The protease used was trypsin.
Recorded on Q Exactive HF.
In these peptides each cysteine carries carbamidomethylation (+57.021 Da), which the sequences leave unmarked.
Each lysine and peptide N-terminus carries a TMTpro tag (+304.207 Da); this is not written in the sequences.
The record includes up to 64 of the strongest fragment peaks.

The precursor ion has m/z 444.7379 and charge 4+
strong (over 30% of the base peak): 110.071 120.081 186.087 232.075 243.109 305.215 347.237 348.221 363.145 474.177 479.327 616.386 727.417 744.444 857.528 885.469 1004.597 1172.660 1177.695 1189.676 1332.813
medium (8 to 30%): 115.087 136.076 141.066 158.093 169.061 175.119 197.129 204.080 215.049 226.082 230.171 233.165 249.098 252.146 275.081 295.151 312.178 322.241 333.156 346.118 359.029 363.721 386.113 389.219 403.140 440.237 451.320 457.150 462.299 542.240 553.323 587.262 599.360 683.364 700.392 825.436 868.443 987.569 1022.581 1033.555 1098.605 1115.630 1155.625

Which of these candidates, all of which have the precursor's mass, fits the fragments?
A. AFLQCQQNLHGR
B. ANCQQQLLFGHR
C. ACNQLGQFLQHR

C fits best.

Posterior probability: 99%
Peak labels: 305.215 [cleaved tag] | 120.081 [imm F] | 110.071 [imm H] | 885.469 [y7] | 700.392 [y5] | 312.178 [y2] | 175.119 [y1] | 868.443 [y7-NH3] | 553.323 [y4] | 158.093 [y1-NH3] | 683.364 [y5-NH3] | 295.151 [y2-NH3] | 440.237 [y3]